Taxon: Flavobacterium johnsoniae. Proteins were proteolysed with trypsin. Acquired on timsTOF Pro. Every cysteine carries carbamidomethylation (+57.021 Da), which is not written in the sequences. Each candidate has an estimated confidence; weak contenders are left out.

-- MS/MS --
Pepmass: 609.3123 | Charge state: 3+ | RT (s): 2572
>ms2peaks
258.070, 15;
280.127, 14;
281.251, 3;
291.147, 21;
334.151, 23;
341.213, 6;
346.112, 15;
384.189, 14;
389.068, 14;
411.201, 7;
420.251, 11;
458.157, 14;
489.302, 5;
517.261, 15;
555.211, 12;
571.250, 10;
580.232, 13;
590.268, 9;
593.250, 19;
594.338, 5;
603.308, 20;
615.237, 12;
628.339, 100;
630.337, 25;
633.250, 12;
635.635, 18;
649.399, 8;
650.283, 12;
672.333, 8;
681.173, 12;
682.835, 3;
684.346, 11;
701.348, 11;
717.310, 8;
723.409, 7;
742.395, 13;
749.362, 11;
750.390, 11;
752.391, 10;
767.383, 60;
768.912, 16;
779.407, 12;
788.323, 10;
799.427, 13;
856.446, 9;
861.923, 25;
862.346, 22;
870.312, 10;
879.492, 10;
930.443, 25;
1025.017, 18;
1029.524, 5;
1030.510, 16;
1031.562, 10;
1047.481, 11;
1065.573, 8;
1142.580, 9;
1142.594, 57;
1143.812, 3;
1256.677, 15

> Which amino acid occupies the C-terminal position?
Lysine, written K.

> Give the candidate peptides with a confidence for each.
NDNNIILVYPHDDRK, 0.99

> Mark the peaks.
y6++ 384.189
b4 458.157
b5 571.250
prec-H2O+++ 603.308
y10++ 628.339
y6-H2O 749.362
y6 767.383
b7-H2O 779.407
y14++ 856.446
y7 930.443
y8 1029.524
y9 1142.594